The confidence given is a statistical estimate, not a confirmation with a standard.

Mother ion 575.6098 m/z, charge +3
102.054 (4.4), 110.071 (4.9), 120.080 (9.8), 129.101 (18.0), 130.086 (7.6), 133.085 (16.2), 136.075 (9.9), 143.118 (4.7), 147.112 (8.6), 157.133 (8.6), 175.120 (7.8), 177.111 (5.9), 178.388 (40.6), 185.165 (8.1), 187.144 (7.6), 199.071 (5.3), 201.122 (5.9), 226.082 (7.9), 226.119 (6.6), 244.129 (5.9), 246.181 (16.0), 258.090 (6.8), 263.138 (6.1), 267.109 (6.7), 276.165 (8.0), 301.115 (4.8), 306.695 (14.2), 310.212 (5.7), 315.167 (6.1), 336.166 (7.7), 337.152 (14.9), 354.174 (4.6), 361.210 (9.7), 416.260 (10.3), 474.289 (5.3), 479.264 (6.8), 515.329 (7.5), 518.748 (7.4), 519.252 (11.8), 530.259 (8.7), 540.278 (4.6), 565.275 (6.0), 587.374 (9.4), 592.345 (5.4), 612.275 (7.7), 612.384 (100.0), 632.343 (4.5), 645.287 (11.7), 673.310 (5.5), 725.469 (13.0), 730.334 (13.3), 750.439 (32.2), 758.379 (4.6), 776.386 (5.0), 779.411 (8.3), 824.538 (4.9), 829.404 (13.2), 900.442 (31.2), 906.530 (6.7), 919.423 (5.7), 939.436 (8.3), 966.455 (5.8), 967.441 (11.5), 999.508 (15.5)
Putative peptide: VIEHIMEDLDTNAD(-18.01)K (40%)
Precursor neutral mass: 1723.808 Da
Annotated peaks:
  102.054 immonium E
  110.071 immonium H
  129.101 y1-H2O
  130.086 y1-NH3
  147.112 y1
  185.165 a2
  226.119 y2-H2O
  244.129 y2
  315.167 y3
  479.264 b4
  530.259 y5
  592.345 b5
  645.287 y6
  758.379 y7
  967.441 b8

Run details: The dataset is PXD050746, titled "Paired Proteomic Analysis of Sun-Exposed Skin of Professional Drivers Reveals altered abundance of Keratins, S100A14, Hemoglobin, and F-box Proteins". Derived from Homo sapiens. Sample details: material: facial skin (microdermabrasion sample). Digestion of the proteins employed trypsin. Instrument = Orbitrap Fusion Lumos; fragmentation = HCD.